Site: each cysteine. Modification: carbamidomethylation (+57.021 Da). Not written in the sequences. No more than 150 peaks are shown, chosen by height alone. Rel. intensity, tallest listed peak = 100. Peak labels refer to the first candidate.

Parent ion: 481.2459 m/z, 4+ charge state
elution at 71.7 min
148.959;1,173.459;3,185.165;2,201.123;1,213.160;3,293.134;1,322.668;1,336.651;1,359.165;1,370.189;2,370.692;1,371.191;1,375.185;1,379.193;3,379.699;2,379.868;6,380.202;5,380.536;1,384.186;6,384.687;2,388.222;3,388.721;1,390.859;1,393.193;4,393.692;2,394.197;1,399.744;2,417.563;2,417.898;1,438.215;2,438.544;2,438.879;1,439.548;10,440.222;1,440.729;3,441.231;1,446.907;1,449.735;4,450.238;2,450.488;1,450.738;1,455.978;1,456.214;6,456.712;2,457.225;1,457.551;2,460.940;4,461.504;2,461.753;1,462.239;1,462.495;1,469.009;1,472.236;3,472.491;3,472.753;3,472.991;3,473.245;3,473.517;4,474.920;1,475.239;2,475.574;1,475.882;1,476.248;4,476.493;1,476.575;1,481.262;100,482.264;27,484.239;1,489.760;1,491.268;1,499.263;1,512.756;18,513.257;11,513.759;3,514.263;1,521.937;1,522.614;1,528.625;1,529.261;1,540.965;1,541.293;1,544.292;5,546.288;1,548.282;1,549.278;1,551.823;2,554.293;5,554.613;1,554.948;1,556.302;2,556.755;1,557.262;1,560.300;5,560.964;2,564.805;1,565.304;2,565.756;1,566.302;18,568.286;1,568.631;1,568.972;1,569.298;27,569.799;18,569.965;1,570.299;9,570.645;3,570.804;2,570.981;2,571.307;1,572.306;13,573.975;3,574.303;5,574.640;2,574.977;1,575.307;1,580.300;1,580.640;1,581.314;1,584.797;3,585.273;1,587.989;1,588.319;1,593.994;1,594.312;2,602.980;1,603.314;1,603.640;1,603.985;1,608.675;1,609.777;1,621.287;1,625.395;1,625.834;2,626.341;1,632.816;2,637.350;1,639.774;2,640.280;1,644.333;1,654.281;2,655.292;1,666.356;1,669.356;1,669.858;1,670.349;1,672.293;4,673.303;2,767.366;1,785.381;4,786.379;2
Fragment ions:
512.756: y_8^2+
569.298: y_9^2+ +I
379.868: y_9^3+
625.834: y_10^2+ +I
417.563: y_10^3+
669.356: y_11^2+ +S
521.937: y_13^3+ +PE
573.975: y_14^3+ +R
602.980: y_15^3+ +S
359.165: b_3 +DSR
456.214: b_4 +P
293.134: b_5^2+ +E
672.293: b_6 +S
336.651: b_6^2+
785.381: b_7 +I
393.193: b_7^2+
449.735: b_8^2+ +I
560.300: y_9-H2O^2+
438.215: b_4-H2O
654.281: b_6-H2O
767.366: b_7-H2O
384.186: b_7-H2O^2+
440.729: b_8-H2O^2+
380.202: y_9^3+ isotope
380.536: y_9^3+ 2nd isotope
384.687: b_7-H2O^2+ isotope
393.692: b_7^2+ isotope
394.197: b_7^2+ 2nd isotope
417.898: y_10^3+ isotope
441.231: b_8-H2O^2+ isotope
450.238: b_8^2+ isotope
450.738: b_8^2+ 2nd isotope
513.257: y_8^2+ isotope
513.759: y_8^2+ 2nd isotope
514.263: y_8^2+ 3rd isotope
569.799: y_9^2+ isotope
570.299: y_9^2+ 2nd isotope
570.804: y_9^2+ 3rd isotope
603.314: y_15^3+ isotope
626.341: y_10^2+ isotope
669.858: y_11^2+ isotope
673.303: b_6 isotope
786.379: b_7 isotope
Matches:
#1 DSRPESIIIYRSDNEK, probability 90%
Modifications: none
Theoretical neutral mass: 1920.9541 Da
Mass error: +0.2 ppm
Matched intensity: 34%
Bond coverage: 8 of 15
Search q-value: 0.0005
Taxon: Mus musculus

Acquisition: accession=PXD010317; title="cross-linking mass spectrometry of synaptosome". This sample is of Mus musculus origin. Experimental condition: run type: fraction series; strain: C57BL/6; material: hippocampus; extract: synaptosome fraction; treatment: DSSO cross-linking; fraction: SCX fraction 17. Digestion: trypsin. Fragmentation by CID; spectra measured on LTQ Orbitrap Elite.